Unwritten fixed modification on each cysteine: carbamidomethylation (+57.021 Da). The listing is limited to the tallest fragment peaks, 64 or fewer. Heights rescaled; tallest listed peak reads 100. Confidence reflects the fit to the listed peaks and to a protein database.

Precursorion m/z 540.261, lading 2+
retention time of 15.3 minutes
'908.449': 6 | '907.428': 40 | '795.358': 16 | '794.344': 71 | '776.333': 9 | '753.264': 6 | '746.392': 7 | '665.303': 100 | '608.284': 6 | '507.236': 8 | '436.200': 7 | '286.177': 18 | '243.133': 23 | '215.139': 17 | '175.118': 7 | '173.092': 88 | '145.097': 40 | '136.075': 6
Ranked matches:
1. TALEGTATCR (prob. 99%)
PTMs: only the fixed ones | Explained intensity: 91% | Backbone bonds with an ion: 7 of 9 | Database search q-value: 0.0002 | Neutral mass: 1078.507 Da
Fragment assignments:
m/z 145.097: a2
m/z 173.092: b2
m/z 175.118: y1
m/z 215.139: internal LE-CO
m/z 243.133: internal LE
m/z 286.177: b3
m/z 436.200: y3
m/z 507.236: y4
m/z 608.284: y5
m/z 665.303: y6
m/z 776.333: y7-H2O
m/z 794.344: y7
m/z 907.428: y8

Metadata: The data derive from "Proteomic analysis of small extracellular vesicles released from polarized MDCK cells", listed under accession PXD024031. The sample was prepared from Canis lupus familiaris. The sample: strain: MDCK; material: small extracellular vesicles (100,000 g pellet) from conditioned medium; medium: culture medium without fetal bovine serum. Enzyme: trypsin. Mass spectrometer: Q Exactive.